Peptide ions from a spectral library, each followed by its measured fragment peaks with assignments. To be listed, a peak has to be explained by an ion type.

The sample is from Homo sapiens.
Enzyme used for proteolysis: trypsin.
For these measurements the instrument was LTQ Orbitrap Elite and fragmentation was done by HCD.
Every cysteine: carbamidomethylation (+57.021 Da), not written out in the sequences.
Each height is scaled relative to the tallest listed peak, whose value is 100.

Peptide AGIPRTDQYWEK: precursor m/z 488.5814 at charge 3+
129.066 <9> b2+
129.102 <14> y1-H2O+
130.066 <14> y2-NH3++
130.086 <19> y1-NH3+
136.075 <11> imm(Y)
147.113 <25> y1+
159.091 <31> imm(W)
242.151 <4> b3+
258.144 <17> y2-H2O+
276.155 <13> y2+
316.129 <3> internal WE
462.232 <10> y3+
470.234 <15> internal PRTD
563.264 <3> y8++
598.296 <17> internal PRTDQ
602.786 <3> y9-H2O++
603.286 <11> y9-NH3++
611.794 <100> y9++
625.300 <4> y4+
668.339 <8> y10++
696.849 <19> y11++
736.322 <4> y5-NH3+
753.355 <4> y5+
761.355 <25> internal PRTDQY
P(correct): 99%